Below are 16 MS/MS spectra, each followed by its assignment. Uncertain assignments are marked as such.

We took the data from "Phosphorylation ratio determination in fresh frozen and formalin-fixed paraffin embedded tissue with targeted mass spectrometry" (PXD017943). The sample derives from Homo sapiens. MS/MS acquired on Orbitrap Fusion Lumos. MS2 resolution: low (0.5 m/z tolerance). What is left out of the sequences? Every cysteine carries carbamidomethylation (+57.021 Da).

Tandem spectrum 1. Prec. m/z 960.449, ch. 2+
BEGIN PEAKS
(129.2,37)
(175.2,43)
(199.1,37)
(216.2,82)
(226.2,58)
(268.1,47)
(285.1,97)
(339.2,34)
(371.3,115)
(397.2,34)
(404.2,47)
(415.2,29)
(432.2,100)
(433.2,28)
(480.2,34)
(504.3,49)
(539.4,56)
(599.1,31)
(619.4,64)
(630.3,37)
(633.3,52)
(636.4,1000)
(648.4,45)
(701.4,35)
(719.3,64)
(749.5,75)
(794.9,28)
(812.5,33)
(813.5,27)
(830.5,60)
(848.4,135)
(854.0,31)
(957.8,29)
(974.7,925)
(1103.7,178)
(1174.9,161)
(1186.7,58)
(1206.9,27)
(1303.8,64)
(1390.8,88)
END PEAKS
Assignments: 636.4 y6; 974.7 y9; 1103.7 y10; 1174.9 y11; 848.4 b8-H3PO4; 371.3 y3; 432.2 b4-H3PO4; 285.1 b3-H3PO4; 1390.8 y13; 216.2 b2; 749.5 y7; 619.4 y6-NH3; 719.3 b7-H3PO4; 1303.8 y12; 1186.7 b11-H3PO4; 539.4 y5; 648.4 b6-H3PO4; 175.2 y1; 199.1 b2-NH3; 957.8 y9-NH3; 433.2 b4-H3PO4 iso1
Possible peptides:
1. SQS[Phospho]FSEAEPQLPPAPVR [0.90]
2. SQSFS[Phospho]EAEPQLPPAPVR [0.05]
Same sequence; the site is what is uncertain.
Mods: phosphorylation on S3
Protein match: Tensin-1 (TNS1, Q9HBL0)
Organism: Homo sapiens
Precursor neutral mass: 1918.883 Da

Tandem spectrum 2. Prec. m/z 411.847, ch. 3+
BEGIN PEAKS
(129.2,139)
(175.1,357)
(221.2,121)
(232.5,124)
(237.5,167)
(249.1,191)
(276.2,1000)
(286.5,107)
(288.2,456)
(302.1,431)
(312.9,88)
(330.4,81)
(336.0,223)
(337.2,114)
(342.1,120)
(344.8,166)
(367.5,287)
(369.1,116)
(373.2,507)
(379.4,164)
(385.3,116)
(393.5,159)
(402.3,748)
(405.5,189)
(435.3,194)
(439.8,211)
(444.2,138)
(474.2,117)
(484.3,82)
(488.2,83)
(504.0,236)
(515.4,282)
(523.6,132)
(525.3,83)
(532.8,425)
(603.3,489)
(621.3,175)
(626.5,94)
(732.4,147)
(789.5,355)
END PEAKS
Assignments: 276.2 y2; 373.2 b7-H3PO4++; 532.8 y9-H3PO4++; 175.1 y1; 515.4 b5; 439.8 y7-H3PO4++; 621.3 y5-H3PO4; 379.4 p-H3PO4+++; 129.2 b2; 474.2 y4-H3PO4
Possible peptides:
1. AGETRFT[Phospho]DTR [0.95]
Mods: phosphorylation on T7
Protein match: Elongation factor 2 (EEF2, P13639)
Organism: Homo sapiens
Precursor neutral mass: 1232.519 Da

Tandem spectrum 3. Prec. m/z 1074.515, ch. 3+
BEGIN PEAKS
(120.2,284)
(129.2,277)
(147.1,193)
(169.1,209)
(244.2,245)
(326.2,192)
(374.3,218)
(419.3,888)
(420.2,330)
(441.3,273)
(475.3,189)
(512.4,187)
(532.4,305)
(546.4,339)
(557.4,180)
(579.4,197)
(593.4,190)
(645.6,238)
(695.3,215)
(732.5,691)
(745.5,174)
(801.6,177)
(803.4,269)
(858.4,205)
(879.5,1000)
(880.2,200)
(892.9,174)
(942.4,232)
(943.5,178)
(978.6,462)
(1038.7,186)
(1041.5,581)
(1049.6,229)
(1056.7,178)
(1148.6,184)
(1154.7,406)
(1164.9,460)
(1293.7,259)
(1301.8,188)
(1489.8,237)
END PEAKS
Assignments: 879.5 y8; 732.5 y7; 1041.5 b10; 978.6 y9; 1164.9 y11; 1154.7 b11; 546.4 y5; 120.2 F immonium; 129.2 y1-H2O; 803.4 y15++; 1293.7 y12; 1489.8 y14 or b14; 942.4 b9; 1049.6 y10; 374.3 y3; 695.3 b13++; 147.1 y1; 475.3 y4; 1301.8 b12; 943.5 b9 iso1; 1056.7 b11-H3PO4; 745.5 b14++ or y14++
Possible peptides:
1. KSSTGS[Phospho]ISNVLFSTQDPVEDAVFGEATNLK [0.25]
2. KSS[Phospho]TGSISNVLFSTQDPVEDAVFGEATNLK [0.25]
3. KS[Phospho]STGSISNVLFSTQDPVEDAVFGEATNLK [0.25]
4. KSSTGSIS[Phospho]NVLFSTQDPVEDAVFGEATNLK [0.15]
Same sequence; the site is what is uncertain.
Protein match: DENN domain-containing protein 4C (DENND4C, Q5VZ89)
Organism: Homo sapiens
Precursor neutral mass: 3220.523 Da

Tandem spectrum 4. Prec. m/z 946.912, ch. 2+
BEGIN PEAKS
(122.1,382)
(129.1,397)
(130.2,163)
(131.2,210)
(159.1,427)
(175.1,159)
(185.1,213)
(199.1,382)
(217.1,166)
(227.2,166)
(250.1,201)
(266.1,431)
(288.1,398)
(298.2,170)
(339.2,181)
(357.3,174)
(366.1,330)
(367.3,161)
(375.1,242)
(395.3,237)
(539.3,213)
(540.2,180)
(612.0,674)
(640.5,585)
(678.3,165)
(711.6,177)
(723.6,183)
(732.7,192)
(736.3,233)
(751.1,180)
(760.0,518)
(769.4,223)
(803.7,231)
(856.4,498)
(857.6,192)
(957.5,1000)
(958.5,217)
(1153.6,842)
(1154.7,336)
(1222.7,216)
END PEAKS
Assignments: 957.5 y9; 1153.6 y11; 612.0 y12-H3PO4++; 640.5 y6; 760.0 y14++; 856.4 y8; 159.1 b2; 288.1 b3; 129.1 y1-H2O; 1154.7 y11 iso1; 375.1 b4; 395.3 y3; 803.7 y15++; 769.4 y7; 958.5 y9 iso1; 1222.7 y12-H3PO4; 539.3 y5; 131.2 a2; 857.6 y8 iso1; 711.6 y13++; 357.3 b4-H2O
Possible peptides:
1. SAESPTS[Phospho]PVTSETGSTFK [0.95]
Mods: phosphorylation on S7
Protein match: A-kinase anchor protein 12 (AKAP12, Q02952)
Organism: Homo sapiens
Precursor neutral mass: 1891.809 Da

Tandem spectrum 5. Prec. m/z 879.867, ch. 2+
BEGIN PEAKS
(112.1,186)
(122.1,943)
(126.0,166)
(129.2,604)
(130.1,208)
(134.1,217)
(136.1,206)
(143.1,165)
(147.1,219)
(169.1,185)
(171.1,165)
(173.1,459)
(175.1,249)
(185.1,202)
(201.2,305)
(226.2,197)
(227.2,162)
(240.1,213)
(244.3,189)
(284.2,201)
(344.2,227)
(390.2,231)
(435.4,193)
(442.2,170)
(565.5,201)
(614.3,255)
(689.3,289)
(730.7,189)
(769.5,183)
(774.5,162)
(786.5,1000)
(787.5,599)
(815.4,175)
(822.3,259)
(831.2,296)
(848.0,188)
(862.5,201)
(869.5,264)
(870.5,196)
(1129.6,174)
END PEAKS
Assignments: 786.5 y7; 787.5 y7 iso1; 173.1 a2; 201.2 b2; 831.2 p-H3PO4++; 689.3 y6; 869.5 y8-H3PO4; 614.3 y10++; 175.1 y1; 390.2 y3; 136.1 Y immonium; 435.4 y8-H3PO4++; 1129.6 y10-H3PO4
Possible peptides:
1. SLEDSPYT[Phospho]PPSDSQR [0.95]
Mods: phosphorylation on T8
Protein match: WD repeat-containing protein 17 (WDR17, Q8IZU2)
Organism: Homo sapiens
Precursor neutral mass: 1757.719 Da

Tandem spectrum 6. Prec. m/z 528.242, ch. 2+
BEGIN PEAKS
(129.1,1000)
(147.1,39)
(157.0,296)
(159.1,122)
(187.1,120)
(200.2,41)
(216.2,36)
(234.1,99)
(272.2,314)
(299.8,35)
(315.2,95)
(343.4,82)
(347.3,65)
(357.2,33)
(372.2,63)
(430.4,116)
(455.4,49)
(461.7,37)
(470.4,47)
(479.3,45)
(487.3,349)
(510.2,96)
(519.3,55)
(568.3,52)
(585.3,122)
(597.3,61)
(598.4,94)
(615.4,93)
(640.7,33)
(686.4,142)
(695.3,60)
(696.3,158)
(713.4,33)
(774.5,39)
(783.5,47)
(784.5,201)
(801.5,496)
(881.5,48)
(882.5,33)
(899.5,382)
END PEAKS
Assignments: 129.1 a2; 801.5 y8-H3PO4; 899.5 y8; 487.3 y5-H3PO4; 272.2 b3; 157.0 b2; 784.5 y7; 696.3 y6-NH3; 686.4 y7-H3PO4; 585.3 y5; 430.4 y4-H3PO4; 234.1 y2; 510.2 b6-H2O or y4-H2O; 315.2 a4; 615.4 y6-H3PO4; 343.4 b4; 347.3 y3; 695.3 y6-H2O; 519.3 p-H2O++; 568.3 y5-NH3; 147.1 y1; 216.2 y2-H2O; 357.2 y6++; 713.4 y6
Possible peptides:
1. GVDAQGT[Phospho]LSK [0.95]
Mods: phosphorylation on T7
Protein match: Myelin basic protein (MBP, P02686)
Organism: Homo sapiens
Precursor neutral mass: 1054.469 Da

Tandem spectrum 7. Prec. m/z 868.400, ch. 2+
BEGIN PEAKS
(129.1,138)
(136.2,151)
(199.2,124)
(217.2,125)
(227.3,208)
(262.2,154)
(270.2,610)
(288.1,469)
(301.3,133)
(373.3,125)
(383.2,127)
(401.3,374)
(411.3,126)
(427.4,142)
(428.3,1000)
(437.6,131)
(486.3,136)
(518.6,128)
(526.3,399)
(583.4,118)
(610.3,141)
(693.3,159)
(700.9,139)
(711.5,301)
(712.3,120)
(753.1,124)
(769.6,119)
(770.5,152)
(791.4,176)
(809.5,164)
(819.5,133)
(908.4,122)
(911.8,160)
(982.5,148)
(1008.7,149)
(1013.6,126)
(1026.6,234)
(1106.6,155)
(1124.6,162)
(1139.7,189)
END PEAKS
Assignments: 428.3 y4-H3PO4; 270.2 b3-H2O; 288.1 b3; 526.3 y4; 401.3 b4; 809.5 y7-H3PO4; 1124.6 y10-H3PO4; 262.2 y2; 982.5 a9; 486.3 a5; 819.5 p-H3PO4++; 383.2 b4-H2O; 373.3 a4; 908.4 y8-H3PO4
Possible peptides:
1. SSLLLDTVT[Phospho]SIPS[Phospho]SR [0.35]
2. SSLLLDTVTS[Phospho]IPS[Phospho]SR [0.35]
3. SSLLLDTVT[Phospho]SIPSS[Phospho]R [0.15]
4. SSLLLDTVTS[Phospho]IPSS[Phospho]R [0.10]
Same sequence; the site is what is uncertain.
Protein match: Microtubule-associated protein 1A (MAP1A, P78559)
Organism: Homo sapiens
Precursor neutral mass: 1734.785 Da

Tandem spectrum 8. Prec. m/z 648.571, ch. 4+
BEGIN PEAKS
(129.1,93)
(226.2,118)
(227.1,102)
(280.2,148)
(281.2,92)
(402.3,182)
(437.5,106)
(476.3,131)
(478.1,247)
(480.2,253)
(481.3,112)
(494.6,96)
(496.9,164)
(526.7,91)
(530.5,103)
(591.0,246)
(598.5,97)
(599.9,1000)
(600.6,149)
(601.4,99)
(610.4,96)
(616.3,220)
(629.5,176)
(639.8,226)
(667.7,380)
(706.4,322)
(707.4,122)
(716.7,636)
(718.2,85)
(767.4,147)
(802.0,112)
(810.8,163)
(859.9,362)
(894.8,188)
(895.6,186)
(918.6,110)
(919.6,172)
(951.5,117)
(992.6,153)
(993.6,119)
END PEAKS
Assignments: 716.7 y13++; 667.7 y12++ or y13-H3PO4++; 859.9 y17++; 706.4 b6; 480.2 b4; 478.1 y13+++; 402.3 b7++; 629.5 b13++ or y19+++; 496.9 y8++; 810.8 y17-H3PO4++; 992.6 y8; 600.6 y5; 767.4 y6; 707.4 b6 iso1; 993.6 y8 iso1; 530.5 b11++; 718.2 y14-H3PO4++
Possible peptides:
1. VNHEPEPAGGATPGATLPKS[Phospho]PSQLR [0.95]
Mods: phosphorylation on S20
Protein match: Myc box-dependent-interacting protein 1 (BIN1, O00499)
Organism: Homo sapiens
Precursor neutral mass: 2590.255 Da

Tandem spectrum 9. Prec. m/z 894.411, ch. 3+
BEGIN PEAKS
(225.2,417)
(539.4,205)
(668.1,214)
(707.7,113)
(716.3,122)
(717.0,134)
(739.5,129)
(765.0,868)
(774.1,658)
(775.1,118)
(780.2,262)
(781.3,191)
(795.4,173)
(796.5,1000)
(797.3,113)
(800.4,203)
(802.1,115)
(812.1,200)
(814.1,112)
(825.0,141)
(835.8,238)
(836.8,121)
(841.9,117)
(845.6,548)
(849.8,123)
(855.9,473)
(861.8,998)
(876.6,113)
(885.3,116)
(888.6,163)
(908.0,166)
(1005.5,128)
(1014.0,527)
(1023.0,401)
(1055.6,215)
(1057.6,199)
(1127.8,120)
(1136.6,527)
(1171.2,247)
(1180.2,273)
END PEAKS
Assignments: no assignments
Possible peptides: unknown
Precursor neutral mass: 2680.211 Da

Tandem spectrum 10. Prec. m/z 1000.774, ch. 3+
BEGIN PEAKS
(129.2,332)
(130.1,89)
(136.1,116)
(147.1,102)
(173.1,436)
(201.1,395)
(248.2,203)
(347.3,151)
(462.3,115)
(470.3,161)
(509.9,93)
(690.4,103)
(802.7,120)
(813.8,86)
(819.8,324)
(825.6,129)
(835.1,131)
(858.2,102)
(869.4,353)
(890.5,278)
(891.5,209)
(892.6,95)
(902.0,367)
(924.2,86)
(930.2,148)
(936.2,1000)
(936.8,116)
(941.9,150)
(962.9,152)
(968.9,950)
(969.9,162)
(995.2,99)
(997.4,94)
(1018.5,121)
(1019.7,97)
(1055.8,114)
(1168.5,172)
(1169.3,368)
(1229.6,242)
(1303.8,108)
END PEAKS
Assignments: no assignments
Possible peptides: no reliable match
Precursor neutral mass: 2999.300 Da

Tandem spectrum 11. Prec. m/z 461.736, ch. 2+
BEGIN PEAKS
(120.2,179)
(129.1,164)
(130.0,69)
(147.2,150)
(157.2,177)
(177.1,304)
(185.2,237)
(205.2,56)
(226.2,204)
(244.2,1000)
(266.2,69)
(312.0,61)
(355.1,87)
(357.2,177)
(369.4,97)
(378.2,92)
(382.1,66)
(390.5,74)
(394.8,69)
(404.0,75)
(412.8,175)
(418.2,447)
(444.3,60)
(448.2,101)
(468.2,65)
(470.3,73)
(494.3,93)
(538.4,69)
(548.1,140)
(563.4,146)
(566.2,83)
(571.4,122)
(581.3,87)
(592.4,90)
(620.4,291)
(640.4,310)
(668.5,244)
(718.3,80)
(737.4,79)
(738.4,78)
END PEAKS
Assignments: 244.2 y2; 418.2 y7++; 640.4 y6-H3PO4; 185.2 b2; 226.2 y2-H2O; 357.2 y3; 157.2 a2; 412.8 p-H3PO4++; 129.1 y1-H2O; 147.2 y1; 571.4 y5; 369.4 y7-H3PO4++; 355.1 b4-H3PO4; 581.3 b6-H3PO4; 566.2 b5; 737.4 y7-H3PO4; 470.3 y4; 538.4 a5; 468.2 b5-H3PO4
Possible peptides:
1. SPS[Phospho]TLLPK [0.95]
Mods: phosphorylation on S3
Protein match: Microtubule-associated protein 4 (MAP4, P27816)
Organism: Homo sapiens
Precursor neutral mass: 921.457 Da

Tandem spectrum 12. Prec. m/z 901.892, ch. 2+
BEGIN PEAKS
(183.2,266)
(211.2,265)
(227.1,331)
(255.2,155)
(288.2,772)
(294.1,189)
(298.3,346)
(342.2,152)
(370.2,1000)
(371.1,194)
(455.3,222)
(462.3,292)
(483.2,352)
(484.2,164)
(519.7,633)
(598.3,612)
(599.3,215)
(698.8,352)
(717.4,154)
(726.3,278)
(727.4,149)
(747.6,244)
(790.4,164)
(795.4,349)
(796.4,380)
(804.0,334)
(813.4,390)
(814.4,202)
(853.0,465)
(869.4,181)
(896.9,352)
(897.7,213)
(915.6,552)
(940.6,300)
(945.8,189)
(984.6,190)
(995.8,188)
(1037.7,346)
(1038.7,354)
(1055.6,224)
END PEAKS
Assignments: no assignments
Possible peptides: unknown
Precursor neutral mass: 1801.769 Da

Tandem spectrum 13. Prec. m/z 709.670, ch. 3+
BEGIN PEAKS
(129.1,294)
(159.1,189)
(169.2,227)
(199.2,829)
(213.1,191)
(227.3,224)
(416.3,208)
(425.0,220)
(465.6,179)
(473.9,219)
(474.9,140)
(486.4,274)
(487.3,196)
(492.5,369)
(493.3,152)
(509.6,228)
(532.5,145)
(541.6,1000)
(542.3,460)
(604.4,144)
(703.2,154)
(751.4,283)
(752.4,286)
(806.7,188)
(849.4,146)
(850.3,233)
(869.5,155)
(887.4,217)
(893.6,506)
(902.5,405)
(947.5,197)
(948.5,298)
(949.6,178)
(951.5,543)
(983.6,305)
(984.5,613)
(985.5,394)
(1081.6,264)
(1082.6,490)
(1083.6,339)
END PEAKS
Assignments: no assignments
Possible peptides: no reliable match
Precursor neutral mass: 2125.988 Da

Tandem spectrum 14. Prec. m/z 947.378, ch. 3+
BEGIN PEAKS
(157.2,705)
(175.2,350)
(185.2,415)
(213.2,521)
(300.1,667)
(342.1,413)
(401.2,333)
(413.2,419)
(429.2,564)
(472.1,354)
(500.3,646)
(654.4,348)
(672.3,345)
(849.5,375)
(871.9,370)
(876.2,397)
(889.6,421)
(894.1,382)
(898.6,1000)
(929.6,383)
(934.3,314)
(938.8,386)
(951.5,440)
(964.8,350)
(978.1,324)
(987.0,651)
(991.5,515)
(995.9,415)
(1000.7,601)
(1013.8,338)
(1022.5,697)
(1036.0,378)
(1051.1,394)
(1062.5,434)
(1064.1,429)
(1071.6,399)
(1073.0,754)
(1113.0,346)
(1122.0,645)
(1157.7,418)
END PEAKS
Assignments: no assignments
Possible peptides: no reliable match
Precursor neutral mass: 2839.112 Da

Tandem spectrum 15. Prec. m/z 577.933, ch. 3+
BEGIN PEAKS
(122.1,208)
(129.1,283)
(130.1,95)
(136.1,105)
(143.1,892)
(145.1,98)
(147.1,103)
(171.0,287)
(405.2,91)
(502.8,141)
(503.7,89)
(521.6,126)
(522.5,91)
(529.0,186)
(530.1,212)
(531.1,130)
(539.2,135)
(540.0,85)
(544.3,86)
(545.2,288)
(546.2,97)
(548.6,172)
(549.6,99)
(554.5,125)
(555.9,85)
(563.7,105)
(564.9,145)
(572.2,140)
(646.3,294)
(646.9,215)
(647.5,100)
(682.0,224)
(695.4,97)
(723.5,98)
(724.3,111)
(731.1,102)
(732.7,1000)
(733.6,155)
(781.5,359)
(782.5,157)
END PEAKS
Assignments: no assignments
Possible peptides: no peptide assigned
Precursor neutral mass: 1730.777 Da

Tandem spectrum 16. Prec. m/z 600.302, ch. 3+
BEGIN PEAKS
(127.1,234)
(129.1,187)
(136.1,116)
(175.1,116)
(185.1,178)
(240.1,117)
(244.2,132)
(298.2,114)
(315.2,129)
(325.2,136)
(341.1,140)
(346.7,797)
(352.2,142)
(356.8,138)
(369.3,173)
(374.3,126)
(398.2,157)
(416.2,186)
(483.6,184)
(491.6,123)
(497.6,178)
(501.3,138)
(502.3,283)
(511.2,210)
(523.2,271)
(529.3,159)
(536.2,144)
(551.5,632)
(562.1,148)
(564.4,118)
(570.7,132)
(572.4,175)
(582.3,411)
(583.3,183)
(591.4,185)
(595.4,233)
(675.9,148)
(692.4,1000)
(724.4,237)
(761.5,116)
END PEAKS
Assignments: 692.4 y6; 346.7 y6++; 724.4 y13++; 595.4 y5; 185.1 b2; 369.3 y3; 675.9 y12++; 352.2 b3 or y3-NH3; 315.2 y8+++; 175.1 y1; 298.2 y5++
Possible peptides:
1. SPS[Phospho]PPLPTHIPPEPPR [0.60]
2. S[Phospho]PSPPLPTHIPPEPPR [0.40]
Same sequence; the site is what is uncertain.
Protein match: Phosphatase and actin regulator 4 (PHACTR4, Q8IZ21)
Organism: Homo sapiens
Precursor neutral mass: 1797.884 Da